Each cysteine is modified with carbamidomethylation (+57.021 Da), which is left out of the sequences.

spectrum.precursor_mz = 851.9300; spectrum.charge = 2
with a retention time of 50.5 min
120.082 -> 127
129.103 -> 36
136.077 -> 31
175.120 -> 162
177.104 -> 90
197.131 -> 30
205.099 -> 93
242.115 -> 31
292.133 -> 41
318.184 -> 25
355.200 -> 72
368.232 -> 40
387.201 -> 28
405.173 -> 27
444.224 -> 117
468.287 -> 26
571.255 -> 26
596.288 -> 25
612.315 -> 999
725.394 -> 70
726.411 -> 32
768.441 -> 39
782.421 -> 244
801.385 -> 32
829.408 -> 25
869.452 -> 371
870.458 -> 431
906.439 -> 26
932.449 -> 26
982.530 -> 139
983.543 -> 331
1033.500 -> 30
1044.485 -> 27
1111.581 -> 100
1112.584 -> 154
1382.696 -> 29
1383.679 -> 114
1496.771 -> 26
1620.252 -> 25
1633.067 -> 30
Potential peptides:
#1 [+43.0058]-FLNSSELSGLPAGPDR (secure)
Explained intensity: 56%; Cleavages seen: 9 of 15; Protein: Elongation factor Ts, mitochondrial (TSFM, P43897); Protein's organism: Homo sapiens
Interpreted peaks:
ion	m/z
y1	175.120
y3	387.201
y4	444.224
y6	612.315
y7	725.394
y8	782.421
y9	869.452
y10	982.530
y11	1111.581
internal-SGLP	355.200
F immonium	120.082

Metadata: Sample origin: Homo sapiens. The spectra were recorded with HCD fragmentation.